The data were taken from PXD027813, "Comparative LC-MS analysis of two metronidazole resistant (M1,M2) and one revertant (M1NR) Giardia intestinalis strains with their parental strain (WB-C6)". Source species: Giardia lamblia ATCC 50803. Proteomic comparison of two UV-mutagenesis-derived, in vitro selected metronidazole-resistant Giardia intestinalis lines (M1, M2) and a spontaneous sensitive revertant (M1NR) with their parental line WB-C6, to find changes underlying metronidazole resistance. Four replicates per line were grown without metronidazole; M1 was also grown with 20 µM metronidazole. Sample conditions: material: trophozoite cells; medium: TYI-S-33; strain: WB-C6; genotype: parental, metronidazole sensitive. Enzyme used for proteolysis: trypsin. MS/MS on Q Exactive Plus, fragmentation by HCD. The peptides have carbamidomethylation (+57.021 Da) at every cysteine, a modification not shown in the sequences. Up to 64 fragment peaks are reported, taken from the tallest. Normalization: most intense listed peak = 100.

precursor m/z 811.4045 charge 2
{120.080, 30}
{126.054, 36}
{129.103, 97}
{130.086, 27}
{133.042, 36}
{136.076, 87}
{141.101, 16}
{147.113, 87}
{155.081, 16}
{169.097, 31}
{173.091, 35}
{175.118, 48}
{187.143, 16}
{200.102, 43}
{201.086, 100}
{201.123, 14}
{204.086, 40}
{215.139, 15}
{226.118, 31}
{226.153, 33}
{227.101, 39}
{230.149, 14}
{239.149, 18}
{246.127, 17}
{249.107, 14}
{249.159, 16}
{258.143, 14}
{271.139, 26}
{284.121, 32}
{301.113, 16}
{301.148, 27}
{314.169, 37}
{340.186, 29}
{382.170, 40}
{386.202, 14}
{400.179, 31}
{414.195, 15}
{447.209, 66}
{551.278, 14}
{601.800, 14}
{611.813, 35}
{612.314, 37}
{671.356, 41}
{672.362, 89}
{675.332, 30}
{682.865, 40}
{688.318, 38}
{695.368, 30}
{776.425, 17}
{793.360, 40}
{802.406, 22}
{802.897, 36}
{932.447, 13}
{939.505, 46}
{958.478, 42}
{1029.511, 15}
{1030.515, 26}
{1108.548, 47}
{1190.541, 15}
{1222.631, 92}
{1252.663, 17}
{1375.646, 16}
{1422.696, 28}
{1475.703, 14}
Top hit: QAAEPADGPLPKPTTE 70%
Observed mass: 1620.794 Da
Identified fragments: 200.102 = b2, 249.107 = y2, 271.139 = b3, 284.121 = internal PAD, 382.170 = b4-H2O, 400.179 = b4, 447.209 = y4, 551.278 = internal PADGPL, 611.813 = y12++, 612.314 = y12++ isotope, 672.362 = y6, 802.406 = prec-H2O++, 802.897 = prec-NH3++, 932.447 = b10-H2O, 939.505 = y9, 1029.511 = b11-H2O, 1108.548 = y11-NH3, 1222.631 = y12, 1422.696 = y14